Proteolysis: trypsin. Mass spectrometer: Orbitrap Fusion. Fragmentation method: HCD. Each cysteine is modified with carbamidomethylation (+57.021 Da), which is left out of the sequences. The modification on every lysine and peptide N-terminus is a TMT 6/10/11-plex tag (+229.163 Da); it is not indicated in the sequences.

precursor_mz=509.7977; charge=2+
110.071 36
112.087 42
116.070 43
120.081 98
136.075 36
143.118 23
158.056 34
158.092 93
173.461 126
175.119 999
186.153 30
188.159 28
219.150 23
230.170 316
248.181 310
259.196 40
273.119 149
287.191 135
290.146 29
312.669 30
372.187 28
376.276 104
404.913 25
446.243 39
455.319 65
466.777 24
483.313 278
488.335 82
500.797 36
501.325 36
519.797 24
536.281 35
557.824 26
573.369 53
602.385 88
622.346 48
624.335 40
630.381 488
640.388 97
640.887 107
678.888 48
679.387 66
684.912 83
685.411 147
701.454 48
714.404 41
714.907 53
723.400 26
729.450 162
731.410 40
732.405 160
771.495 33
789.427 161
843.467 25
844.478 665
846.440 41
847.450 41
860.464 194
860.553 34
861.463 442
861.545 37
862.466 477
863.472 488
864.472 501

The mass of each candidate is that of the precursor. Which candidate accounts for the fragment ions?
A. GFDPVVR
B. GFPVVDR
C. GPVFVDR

GPVFVDR (C). For the b and y ions, the match counts are 4 for A, 7 for B and 9 for C.

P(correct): 0.95
Annotation: 175.119 is y1 | 844.478 is b6 | 630.381 is b4 | 230.170 is intact tag | 483.313 is b3 | 729.450 is b5 | 732.405 is y6 | 273.119 is y2-NH3 | 287.191 is b1 | 120.081 is F immonium | 158.092 is y1-NH3 | 602.385 is a4 | 455.319 is a3 | 701.454 is a5 | 112.087 is R-NH3 immonium | 259.196 is a1 | 500.797 is precursor-H2O^2+ | 536.281 is y4 | 290.146 is y2 | 372.187 is y3-NH3